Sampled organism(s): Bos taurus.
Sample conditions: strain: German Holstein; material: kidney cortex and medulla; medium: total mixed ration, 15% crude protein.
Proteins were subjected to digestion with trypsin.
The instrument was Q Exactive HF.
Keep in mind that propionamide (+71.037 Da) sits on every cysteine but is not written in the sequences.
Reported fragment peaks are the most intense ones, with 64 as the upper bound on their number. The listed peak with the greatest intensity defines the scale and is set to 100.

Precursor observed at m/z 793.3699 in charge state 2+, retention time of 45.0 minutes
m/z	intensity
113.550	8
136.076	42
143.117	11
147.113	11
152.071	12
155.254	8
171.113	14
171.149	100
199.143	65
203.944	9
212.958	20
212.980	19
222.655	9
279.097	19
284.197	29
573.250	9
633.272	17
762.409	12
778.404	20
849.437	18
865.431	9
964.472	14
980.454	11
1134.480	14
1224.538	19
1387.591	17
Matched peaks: 147.113 y_1, 778.404 y_6, 865.431 y_7, 980.454 y_8, 1224.538 y_10, 1387.591 y_11, 199.143 b_2, 171.149 a_2, 279.097 internal-YD, 136.076 imm. Y
Potential peptides:
#1 VVYDEDSP[Oxidation]YQNIK - 0.60
#2 other - 0.40
Measured neutral mass: 1584.725 Da